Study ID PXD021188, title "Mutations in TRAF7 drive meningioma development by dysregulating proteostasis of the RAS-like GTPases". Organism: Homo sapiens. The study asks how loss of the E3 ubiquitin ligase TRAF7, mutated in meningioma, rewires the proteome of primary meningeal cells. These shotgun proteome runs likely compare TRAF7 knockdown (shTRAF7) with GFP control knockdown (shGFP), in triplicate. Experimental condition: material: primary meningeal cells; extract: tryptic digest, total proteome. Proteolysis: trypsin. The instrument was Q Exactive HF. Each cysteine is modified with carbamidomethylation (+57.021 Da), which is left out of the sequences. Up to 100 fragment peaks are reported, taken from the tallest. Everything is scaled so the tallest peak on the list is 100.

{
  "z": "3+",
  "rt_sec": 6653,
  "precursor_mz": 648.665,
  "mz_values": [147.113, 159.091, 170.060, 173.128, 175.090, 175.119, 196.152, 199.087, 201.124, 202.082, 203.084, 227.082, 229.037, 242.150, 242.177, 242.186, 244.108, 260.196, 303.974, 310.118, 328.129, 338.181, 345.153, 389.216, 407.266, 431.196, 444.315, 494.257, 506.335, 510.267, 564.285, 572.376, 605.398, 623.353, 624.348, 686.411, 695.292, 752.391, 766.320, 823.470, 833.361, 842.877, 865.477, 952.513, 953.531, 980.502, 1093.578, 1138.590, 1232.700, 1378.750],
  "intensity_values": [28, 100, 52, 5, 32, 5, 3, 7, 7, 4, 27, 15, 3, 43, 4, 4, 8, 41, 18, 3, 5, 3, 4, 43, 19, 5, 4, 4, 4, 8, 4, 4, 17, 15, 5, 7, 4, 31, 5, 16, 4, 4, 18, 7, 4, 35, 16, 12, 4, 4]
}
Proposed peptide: WGTFSNLWEHNQAIIK, confident, 99%
PTMs: none | Calculated mass: 1942.9690 Da | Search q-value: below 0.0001 | Protein match: Endothelin-converting enzyme 1 (ECE1, P42892) | Position in protein: 146-161 | Protein's organism: Homo sapiens | Precursor neutral mass: 1942.973 Da | Order not fixed by the main ion series: W1-G2, F4-L7, A13-I14
Fragment assignments:
y1: 147.113
immonium W: 159.091
y2-H2O: 242.186
b2: 244.108
y2: 260.196
b3: 345.153
y4: 444.315
y5: 572.376
y6: 686.411
y7: 823.470
b14++: 842.877
y8: 952.513
y9: 1138.590